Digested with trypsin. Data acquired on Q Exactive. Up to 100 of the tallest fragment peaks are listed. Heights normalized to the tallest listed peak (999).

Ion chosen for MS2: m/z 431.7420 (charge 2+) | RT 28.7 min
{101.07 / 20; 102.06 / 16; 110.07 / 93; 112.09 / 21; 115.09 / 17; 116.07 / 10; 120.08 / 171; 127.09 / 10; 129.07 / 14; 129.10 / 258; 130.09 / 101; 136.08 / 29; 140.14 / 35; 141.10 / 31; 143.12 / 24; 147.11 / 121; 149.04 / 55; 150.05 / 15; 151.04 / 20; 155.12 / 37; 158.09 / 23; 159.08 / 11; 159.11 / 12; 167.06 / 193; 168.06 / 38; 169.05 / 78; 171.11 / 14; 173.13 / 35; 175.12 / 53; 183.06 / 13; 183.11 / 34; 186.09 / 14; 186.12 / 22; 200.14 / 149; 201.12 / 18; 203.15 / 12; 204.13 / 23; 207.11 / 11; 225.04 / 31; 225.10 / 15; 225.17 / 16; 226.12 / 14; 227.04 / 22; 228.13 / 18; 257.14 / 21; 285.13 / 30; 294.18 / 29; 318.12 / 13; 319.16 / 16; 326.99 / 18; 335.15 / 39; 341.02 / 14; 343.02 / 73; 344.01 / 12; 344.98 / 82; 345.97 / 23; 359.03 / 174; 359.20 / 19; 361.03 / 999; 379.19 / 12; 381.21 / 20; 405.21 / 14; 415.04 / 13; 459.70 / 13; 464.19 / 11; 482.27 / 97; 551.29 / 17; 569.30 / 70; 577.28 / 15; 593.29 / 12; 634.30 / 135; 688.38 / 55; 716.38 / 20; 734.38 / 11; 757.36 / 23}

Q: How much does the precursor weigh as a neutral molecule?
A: The m/z less the proton mass (1.00728), all multiplied by 2, is 861.469 Da.

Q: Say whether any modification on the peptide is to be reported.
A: No, there is none to report.

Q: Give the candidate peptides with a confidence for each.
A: RLPDSFK (prob. 0.98)

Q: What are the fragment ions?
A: y1 at 147.11; y2 at 294.18; y3 at 381.21; y5 at 593.29; b4 at 482.27; b5 at 569.30; b6 at 716.38; y1-H2O at 129.10; y1-NH3 at 130.09; b5-H2O at 551.29; a6 at 688.38; immonium R-NH3 at 112.09; immonium F at 120.08

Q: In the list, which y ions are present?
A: y1, y2, y3 and y5.

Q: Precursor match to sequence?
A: The theoretical value, m/z 431.7427, yields a relative error of -1.6 ppm.